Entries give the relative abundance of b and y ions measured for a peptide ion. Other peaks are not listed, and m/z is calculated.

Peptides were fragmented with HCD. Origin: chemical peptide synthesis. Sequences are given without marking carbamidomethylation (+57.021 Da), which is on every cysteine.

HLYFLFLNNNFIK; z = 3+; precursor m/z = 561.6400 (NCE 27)
147.1128 ... 208 "y1+"
251.1503 ... 107 "b2+"
260.1969 ... 68 "y2+"
261.1577 ... 666 "y4++"
375.2007 ... 40 "y6++"
407.2653 ... 44 "y3+"
414.2136 ... 129 "b3+"
505.2769 ... 88 "y8++"
521.3082 ... 79 "y4+"
561.2820 ... 809 "b4+"
635.3511 ... 493 "y5+"
635.3531 ... 493 "y10++"
638.8273 ... 62 "b10++"
674.3661 ... 823 "b5+"
712.3615 ... 24 "b11++"
749.3940 ... 1000 "y6+"
821.4344 ... 702 "b6+"
934.5186 ... 42 "b7+"
1009.5466 ... 254 "y8+"

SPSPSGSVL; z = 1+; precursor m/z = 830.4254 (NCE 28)
185.0921 ... 113 "b2+"
231.1703 ... 11 "y2+"
272.1241 ... 63 "b3+"
318.2024 ... 4 "y3+"
369.1768 ... 52 "b4+"
375.2238 ... 10 "y4+"
456.2089 ... 95 "b5+"
462.2558 ... 15 "y5+"
513.2303 ... 106 "b6+"
559.3086 ... 1000 "y6+"
600.2624 ... 171 "b7+"
646.3406 ... 210 "y7+"
699.3308 ... 348 "b8+"
743.3934 ... 82 "y8+"

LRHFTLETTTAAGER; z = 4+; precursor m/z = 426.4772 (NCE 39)
175.1190 ... 1000 "y1+"
204.1293 ... 20 "b3++"
216.6137 ... 14 "y4++"
270.1924 ... 192 "b2+"
277.6635 ... 47 "b4++"
304.1616 ... 42 "y2+"
328.1874 ... 224 "b5++"
361.1830 ... 389 "y3+"
384.7294 ... 80 "b6++"
407.2514 ... 148 "b3+"
432.2201 ... 493 "y4+"
449.2507 ... 157 "b7++"
499.7745 ... 41 "b8++"
503.2572 ... 277 "y5+"
554.3198 ... 69 "b4+"
604.3049 ... 74 "y6+"
655.3674 ... 149 "b5+"
768.4515 ... 74 "b6+"
897.4941 ... 79 "b7+"
998.5418 ... 14 "b8+"

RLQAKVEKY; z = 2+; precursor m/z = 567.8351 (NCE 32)
182.0812 ... 52 "y1+"
310.1761 ... 298 "y2+"
348.7294 ... 76 "b6++"
398.2510 ... 62 "b3+"
413.2507 ... 69 "b7++"
439.2187 ... 56 "y3+"
469.2881 ... 183 "b4+"
477.2982 ... 1000 "b8++"
538.2871 ... 34 "y4+"
597.3831 ... 342 "b5+"
696.4515 ... 341 "b6+"
825.4941 ... 891 "b7+"

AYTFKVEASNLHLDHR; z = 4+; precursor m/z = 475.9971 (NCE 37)
175.1190 ... 185 "y1+"
235.1077 ... 71 "b2+"
312.1779 ... 1000 "y2+"
339.1775 ... 72 "y5++"
395.7196 ... 20 "y6++"
427.2048 ... 99 "y3+"
452.7410 ... 31 "y7++"
473.5881 ... 37 "y12+++"
496.2570 ... 56 "y8++"
531.7756 ... 69 "y9++"
540.2889 ... 186 "y4+"
596.2969 ... 125 "y10++"
645.8311 ... 132 "y11++"
677.3478 ... 229 "y5+"
709.8786 ... 49 "y12++"
710.3872 ... 30 "b6+"
783.4128 ... 7 "y13++"
790.4318 ... 62 "y6+"
904.4748 ... 40 "y7+"
991.5068 ... 75 "y8+"
1062.5439 ... 65 "y9+"
1191.5865 ... 54 "y10+"
1290.6549 ... 11 "y11+"

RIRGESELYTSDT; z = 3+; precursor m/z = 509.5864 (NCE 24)
120.0655 ... 277 "y1+"
213.6504 ... 2 "b3++"
235.0925 ... 169 "y2+"
306.6824 ... 8 "b5++"
322.1245 ... 30 "y3+"
414.7198 ... 43 "b7++"
423.1722 ... 21 "y4+"
426.2935 ... 3 "b3+"
471.2618 ... 207 "b8++"
552.7935 ... 530 "b9++"
586.2355 ... 6 "y5+"
603.3173 ... 446 "b10++"
646.8333 ... 558 "b11++"
704.3468 ... 1000 "b12++"

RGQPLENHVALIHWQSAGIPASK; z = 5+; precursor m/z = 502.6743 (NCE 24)
147.1128 ... 61 "y1+"
201.6210 ... 537 "y4++"
214.1299 ... 22 "b2+"
234.1448 ... 117 "y2+"
305.1819 ... 99 "y3+"
342.1884 ... 179 "b3+"
402.2347 ... 708 "y4+"
466.7385 ... 115 "b8++"
516.2727 ... 91 "b9++"
551.2987 ... 68 "b14+++"
551.7913 ... 32 "b10++"
572.3402 ... 51 "y6+"
593.9849 ... 94 "b15+++"
608.3333 ... 51 "b11++"
610.3321 ... 34 "y17+++"
622.9956 ... 152 "b16+++"
646.6746 ... 64 "b17+++"
653.3463 ... 135 "y18+++"
665.6818 ... 1000 "b18+++"
681.3679 ... 33 "b6+"
691.0410 ... 39 "y19+++"
703.3765 ... 48 "b19+++"
723.3919 ... 39 "y20+++"
733.4048 ... 72 "b13++"
998.0190 ... 73 "b18++"

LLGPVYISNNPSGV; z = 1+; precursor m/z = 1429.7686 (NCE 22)
359.1925 ... 86 "y4+"
473.2354 ... 27 "y5+"
480.3181 ... 18 "b5+"
587.2784 ... 24 "y6+"
643.3813 ... 199 "b6+"
674.3104 ... 197 "y7+"
756.4655 ... 650 "b7+"
787.3945 ... 233 "y8+"
843.4974 ... 121 "b8+"
950.4578 ... 315 "y9+"
957.5404 ... 160 "b9+"
1071.5834 ... 1000 "b10+"
1146.5790 ... 124 "y11+"
1168.6361 ... 62 "b11+"
1203.6005 ... 513 "y12+"
1255.6681 ... 108 "b12+"
1312.6896 ... 91 "b13+"
1316.6844 ... 14 "y13+"

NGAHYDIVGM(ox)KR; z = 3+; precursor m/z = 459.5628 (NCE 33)
172.0717 ... 133 "b2+"
175.1190 ... 750 "y1+"
254.1390 ... 121 "y4++"
303.6732 ... 109 "y5++"
360.2153 ... 111 "y6++"
507.2708 ... 1000 "y4+"
567.7899 ... 226 "y9++"
606.3392 ... 328 "y5+"
631.8192 ... 98 "y11++"
658.2579 ... 347 "b6+"
771.3420 ... 392 "b7+"
834.4502 ... 217 "y7+"
997.5135 ... 137 "y8+"